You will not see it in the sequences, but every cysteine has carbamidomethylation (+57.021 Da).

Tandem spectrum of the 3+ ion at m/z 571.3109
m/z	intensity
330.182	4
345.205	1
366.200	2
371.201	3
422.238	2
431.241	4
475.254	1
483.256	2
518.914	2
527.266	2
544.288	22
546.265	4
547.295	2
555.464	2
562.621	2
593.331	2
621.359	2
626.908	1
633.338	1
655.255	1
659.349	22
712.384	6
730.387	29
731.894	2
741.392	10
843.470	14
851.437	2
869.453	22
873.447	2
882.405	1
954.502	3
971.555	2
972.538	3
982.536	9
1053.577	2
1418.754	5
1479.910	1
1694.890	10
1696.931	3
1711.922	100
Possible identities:
  HLEFK(+86.04)QLALDHFK, probability 90%
PTMs: hydroxyisobutyrylation on K5
Theoretical neutral mass: 1710.9093 Da
Source protein: Atlastin-3 (Atl3, Q91YH5)
Observed mass: 1710.911 Da
Order not fixed by the main ion series: H1-F4, F12-K13
Identified fragments:
431.241 y3
546.265 y4
659.349 y5
330.182 y5^2
730.387 y6
843.470 y7
422.238 y7^2
593.331 y9^2
527.266 b4
741.392 b5
371.201 b5^2
869.453 b6
982.536 b7
1053.577 b8
1418.754 b11
712.384 y6-H2O
954.502 y8-NH3
851.437 b6-H2O
483.256 b7-NH3^2
1711.922 precursor

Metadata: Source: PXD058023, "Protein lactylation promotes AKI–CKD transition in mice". Sample: Mus musculus. The sample: material: kidney. enzyme=trypsin. The instrument used was timsTOF Pro. These are deconvoluted peaks, so an ion of higher charge, the precursor included, can appear at its 1+ m/z.